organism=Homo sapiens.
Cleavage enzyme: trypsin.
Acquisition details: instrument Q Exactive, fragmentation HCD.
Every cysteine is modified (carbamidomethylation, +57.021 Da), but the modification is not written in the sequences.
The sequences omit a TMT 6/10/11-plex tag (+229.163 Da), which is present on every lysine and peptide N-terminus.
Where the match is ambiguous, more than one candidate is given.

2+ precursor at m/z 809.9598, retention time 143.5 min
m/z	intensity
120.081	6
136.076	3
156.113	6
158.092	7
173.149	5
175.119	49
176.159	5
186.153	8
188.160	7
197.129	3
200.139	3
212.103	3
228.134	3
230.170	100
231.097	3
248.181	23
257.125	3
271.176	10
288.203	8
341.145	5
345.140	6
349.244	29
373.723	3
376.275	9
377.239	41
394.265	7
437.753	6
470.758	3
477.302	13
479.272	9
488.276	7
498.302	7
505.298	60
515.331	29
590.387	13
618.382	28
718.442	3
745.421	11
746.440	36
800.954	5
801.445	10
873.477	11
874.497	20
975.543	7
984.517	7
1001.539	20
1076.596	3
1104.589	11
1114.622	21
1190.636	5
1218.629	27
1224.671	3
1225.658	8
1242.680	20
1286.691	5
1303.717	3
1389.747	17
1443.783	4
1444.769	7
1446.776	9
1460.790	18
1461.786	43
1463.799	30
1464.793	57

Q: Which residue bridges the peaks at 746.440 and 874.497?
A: Observed 128.057, residue mass 128.059, matched to glutamine (Q).

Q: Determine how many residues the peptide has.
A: A total of 11 residues.

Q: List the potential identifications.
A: FQIQQTENIIR
Match confidence: 0.99
Close rivals: none in contention

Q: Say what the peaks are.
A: 230.170 is cleaved tag | 505.298 is b2+ | 175.119 is y1+ | 377.239 is b1+ | 746.440 is b4+ | 349.244 is a1+ | 515.331 is y4+ | 618.382 is b3+ | 1218.629 is b8+ | 1114.622 is y9+ | 1001.539 is y8+ | 1242.680 is y10+ | 874.497 is b5+ | 590.387 is a3+ | 477.302 is a2+ | 745.421 is y6+ | 873.477 is y7+ | 1104.589 is b7+ | 271.176 is y2-NH3+ | 801.445 is precursor-NH3++ | 1225.658 is y10-NH3+ | 288.203 is y2+ | 984.517 is y8-NH3+ | 158.092 is y1-NH3+ | 498.302 is y4-NH3+ | 975.543 is b6+ | 345.140 is int. TEN | 120.081 is immonium F | 1190.636 is a8+ | 800.954 is precursor-H2O++ | 228.134 is int. NI | 257.125 is int. QQ | 200.139 is int. NI-CO | 1076.596 is a7+ | 718.442 is a4+ | 231.097 is int. TE | 1224.671 is y10-H2O+

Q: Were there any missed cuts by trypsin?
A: Missed sites: 0.

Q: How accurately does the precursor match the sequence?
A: Theoretical m/z 809.9593; mass error +0.6 ppm.

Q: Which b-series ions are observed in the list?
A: b1, b2, b3, b4, b5, b6, b7 and b8.

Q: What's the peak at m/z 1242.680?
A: Ion: y10+. m/z: 1242.680. Corresponds to the last 10 residues (QIQQTENIIR), charge 1+.